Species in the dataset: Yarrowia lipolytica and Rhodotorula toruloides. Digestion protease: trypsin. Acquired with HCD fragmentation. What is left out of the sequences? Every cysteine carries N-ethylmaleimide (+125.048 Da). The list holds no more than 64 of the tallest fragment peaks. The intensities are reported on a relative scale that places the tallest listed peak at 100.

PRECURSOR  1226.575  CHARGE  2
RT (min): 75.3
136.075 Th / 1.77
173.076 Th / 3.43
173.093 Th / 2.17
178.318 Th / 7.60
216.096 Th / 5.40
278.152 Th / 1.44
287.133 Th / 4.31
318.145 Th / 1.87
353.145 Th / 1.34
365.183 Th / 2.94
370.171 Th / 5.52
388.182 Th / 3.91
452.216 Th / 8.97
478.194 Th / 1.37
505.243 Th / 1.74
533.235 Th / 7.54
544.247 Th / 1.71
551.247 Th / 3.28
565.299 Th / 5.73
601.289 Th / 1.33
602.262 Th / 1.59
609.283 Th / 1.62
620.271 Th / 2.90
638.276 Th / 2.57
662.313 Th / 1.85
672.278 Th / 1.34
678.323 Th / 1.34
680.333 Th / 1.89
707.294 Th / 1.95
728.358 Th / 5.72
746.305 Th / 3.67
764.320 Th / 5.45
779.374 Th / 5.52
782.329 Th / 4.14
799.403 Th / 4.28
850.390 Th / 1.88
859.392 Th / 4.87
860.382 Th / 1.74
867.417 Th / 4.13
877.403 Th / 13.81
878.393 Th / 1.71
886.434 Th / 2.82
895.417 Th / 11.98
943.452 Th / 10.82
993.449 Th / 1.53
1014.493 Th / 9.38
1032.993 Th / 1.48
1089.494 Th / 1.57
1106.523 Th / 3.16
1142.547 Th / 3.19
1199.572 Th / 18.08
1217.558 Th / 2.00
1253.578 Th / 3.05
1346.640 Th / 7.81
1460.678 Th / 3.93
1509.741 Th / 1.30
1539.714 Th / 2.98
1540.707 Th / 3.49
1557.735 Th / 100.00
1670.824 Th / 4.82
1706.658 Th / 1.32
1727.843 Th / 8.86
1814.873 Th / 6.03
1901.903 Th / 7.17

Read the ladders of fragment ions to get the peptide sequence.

Neutral precursor mass: 2451.135 Da, from m/z 1226.575 at charge 2+.

y ions in order from the C-terminus, measured from water plus a proton (19.018):
y2 278.152: +259.134 = a gap that fits K + M (order open)
y3 365.183: +87.031 = S
y4 452.216: +87.033 = S
y5 565.299: +113.083 = L/I
y6 728.358: +163.059 = Y
y7 799.403: +71.045 = A
y8 886.434: +87.031 = S
y9 943.452: +57.018 = G
y10 1014.493: +71.041 = A
y11 1142.547: +128.054 = Q
y12 1199.572: +57.025 = G
y13 1346.640: +147.068 = F
y14 1460.678: +114.038 = N
y15 1557.735: +97.057 = P
y16 1670.824: +113.089 = L/I
y17 1727.843: +57.019 = G
y18 1814.873: +87.030 = S
y19 1901.903: +87.030 = S
Spacing between the final y ion and MH+: 550.24 = residues left unassigned

b series, N-terminal end first, starting from the mass of a proton (1.007):
b2 216.096: +215.089 = a gap that fits N + T, or Q + S (order open)
b3 287.133: +71.037 = A
b4 388.182: +101.049 = T
b5 551.247: +163.065 = Y
b6 638.276: +87.029 = S
b8 782.329: +144.053 = a gap that fits G + S (order open)
b9 895.417: +113.088 = L/I
b11 1106.523: +211.106 = a gap that fits N + P (order open)
b12 1253.578: +147.055 = F

These singly charged ions give only part of the sequence: [215.089]ATYSSGLPNFGQAGSAYLSS[259.134]. Any L could be I.

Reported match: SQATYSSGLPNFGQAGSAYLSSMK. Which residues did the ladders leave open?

215.089 = SQ (calculated 215.091)
259.134 = MK (calculated 259.135)
Peptide mass: 2451.138 Da (calculated).

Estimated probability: 99%
Peaks accounted for: y2 at 278.152; y3 at 365.183; y4 at 452.216; y5 at 565.299; y6 at 728.358; y7 at 799.403; y8 at 886.434; y9 at 943.452; y10 at 1014.493; y11 at 1142.547; y12 at 1199.572; y13 at 1346.640; y14 at 1460.678; y15 at 1557.735; y15 2+ at 779.374; y16 at 1670.824; y17 at 1727.843; y18 at 1814.873; y19 at 1901.903; y20 2+ at 1032.993; b2 at 216.096; b3 at 287.133; b4 at 388.182; b5 at 551.247; b6 at 638.276; b8 at 782.329; b9 at 895.417; b11 at 1106.523; b12 at 1253.578; y15-H2O at 1539.714; y15-NH3 at 1540.707; b4-H2O at 370.171; b5-H2O at 533.235; b6-H2O at 620.271; b7-H2O at 707.294; b8-H2O at 764.320; b9-H2O at 877.403; b9-NH3 at 878.393; b11-NH3 at 1089.494; a9 at 867.417; precursor-H2O 2+ at 1217.558; AT internal at 173.093; PNFGQ internal at 544.247; Imm-Y at 136.075